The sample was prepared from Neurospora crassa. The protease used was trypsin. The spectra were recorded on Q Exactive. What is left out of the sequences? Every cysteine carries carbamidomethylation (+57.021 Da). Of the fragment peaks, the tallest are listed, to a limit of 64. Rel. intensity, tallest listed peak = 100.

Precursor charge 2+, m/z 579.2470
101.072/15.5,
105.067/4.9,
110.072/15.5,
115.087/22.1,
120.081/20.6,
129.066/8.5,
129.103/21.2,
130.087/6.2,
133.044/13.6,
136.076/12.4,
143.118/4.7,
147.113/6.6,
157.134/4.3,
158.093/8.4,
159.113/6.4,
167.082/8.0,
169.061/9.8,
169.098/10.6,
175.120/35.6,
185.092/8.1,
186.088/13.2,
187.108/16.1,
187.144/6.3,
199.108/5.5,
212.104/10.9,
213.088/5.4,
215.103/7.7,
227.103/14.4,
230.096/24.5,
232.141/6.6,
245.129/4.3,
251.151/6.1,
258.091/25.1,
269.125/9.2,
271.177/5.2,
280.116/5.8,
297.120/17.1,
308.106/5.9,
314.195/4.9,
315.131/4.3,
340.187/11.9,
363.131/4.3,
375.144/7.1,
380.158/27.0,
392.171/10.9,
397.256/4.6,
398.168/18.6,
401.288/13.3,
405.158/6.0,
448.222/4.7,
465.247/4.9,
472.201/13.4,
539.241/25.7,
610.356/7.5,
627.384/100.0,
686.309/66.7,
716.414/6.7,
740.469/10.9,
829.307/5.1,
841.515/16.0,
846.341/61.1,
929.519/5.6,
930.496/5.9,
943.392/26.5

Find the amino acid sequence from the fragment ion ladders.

With m/z 579.2470 and charge 2+, the precursor has a neutral mass of 1156.479 Da.

y-ion ladder, read starting at the C-terminus, from H2O plus a proton (19.018):
y1 175.120: +156.102 = R
y2 232.141: +57.021 = G
y3 392.171: +160.030 = C(+57.02)
y4 539.241: +147.070 = F
y5 686.309: +147.068 = F
y6 846.341: +160.032 = C(+57.02)
y7 943.392: +97.051 = P
Intact peptide (MH+) less the final y ion: 214.09 = tentatively D + V, order unknown

From these steps alone: <214.09>PCFFCGR.

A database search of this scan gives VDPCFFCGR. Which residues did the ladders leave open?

- VD: calculated 214.095, observed 214.09
The whole peptide comes to 1156.479 Da, against 1156.479 measured.

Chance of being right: 99%
Peak assignments: 120.081 imm(F), 133.044 imm(C(cam)), 158.093 y1-NH3, 175.120 y1, 187.108 a2, 215.103 b2, 232.141 y2, 375.144 y3-NH3, 392.171 y3, 405.158 internal PCF, 472.201 y7^2, 539.241 y4, 686.309 y5, 829.307 y6-NH3, 846.341 y6, 943.392 y7